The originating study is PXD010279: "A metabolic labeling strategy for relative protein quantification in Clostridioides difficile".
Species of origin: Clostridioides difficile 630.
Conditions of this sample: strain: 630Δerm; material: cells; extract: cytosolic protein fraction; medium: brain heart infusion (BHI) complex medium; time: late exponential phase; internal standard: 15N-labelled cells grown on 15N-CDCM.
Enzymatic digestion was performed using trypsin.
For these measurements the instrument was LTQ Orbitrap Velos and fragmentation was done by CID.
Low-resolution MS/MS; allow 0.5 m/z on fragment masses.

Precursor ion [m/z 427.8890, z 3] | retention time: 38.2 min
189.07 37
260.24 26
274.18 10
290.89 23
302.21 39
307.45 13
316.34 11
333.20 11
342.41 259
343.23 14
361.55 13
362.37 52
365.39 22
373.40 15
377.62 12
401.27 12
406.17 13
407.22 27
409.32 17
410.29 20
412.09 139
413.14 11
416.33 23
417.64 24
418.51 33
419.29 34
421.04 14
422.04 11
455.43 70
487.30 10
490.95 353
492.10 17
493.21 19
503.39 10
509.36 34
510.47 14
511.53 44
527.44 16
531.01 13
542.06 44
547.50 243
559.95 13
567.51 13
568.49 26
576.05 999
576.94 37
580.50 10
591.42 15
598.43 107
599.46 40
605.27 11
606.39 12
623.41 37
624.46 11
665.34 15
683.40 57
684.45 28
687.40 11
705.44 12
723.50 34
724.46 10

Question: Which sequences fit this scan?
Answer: MGIAYDQIKDK
Chance of being right: 0.99

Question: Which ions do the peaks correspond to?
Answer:
ion	m/z
y7^2+	455.43
y8^2+	490.95
y9^2+	547.50
y10^2+	576.05
b2	189.07
b3	302.21
b10^2+	568.49

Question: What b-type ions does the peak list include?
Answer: b2, b3 and b10.